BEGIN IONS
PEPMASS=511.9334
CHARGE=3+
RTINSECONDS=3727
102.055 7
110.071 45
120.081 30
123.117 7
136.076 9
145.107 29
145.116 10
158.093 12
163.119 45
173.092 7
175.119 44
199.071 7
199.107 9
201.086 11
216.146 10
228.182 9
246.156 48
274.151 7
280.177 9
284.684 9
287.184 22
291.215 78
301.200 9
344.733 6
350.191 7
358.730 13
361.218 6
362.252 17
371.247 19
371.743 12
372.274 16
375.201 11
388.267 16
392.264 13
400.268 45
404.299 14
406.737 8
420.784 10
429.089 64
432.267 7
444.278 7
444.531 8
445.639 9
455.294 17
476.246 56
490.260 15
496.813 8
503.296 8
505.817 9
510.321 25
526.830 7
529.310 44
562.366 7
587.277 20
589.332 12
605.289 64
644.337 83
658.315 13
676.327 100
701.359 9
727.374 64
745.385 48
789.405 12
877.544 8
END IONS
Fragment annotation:
y1 +R 175.12
y2 +A 246.16
y3 +E 375.20
y4 +T 476.25
y5 +E 605.29
y6 +A 676.33
y7 +L 789.41
b1 +(itraq4)-A 216.15
b2 +A 287.18
b3 +L 400.27
b4 +E 529.31
b5 +D 644.34
b6 +T 745.39
y1-17 158.09
y5-18 587.28
y6-18 658.32
b6-18 727.37
a3 372.27
int(AE-28) 173.09
int(AE) 201.09
immonium E 102.06
intact tag 145.11
Candidate: (itraq4)-AALEDTLAETEAR
ID confidence: 99%
Modified residues: an iTRAQ 4-plex tag on the N-terminus; Chemical formula: C61[13C]3H108N17[15N]O25; Monoisotopic mass: 1532.7804 Da; Error: -1.3 ppm; Protein: Keratin, type I cytoskeletal 19 (KRT19, P08727); Residues: 318-330; Observed mass: 1532.778 Da; Stretches of unproven order: none

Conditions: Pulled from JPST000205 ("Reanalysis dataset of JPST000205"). Origin (species): Homo sapiens. The sample: strain: HCT116; material: cells; health: colorectal cancer; itraq mix: metastatic clone (116, 117) vs non-metastatic parent clone (114, 115). The proteins underwent trypsin digestion. Analysis was carried out on LTQ Orbitrap Velos.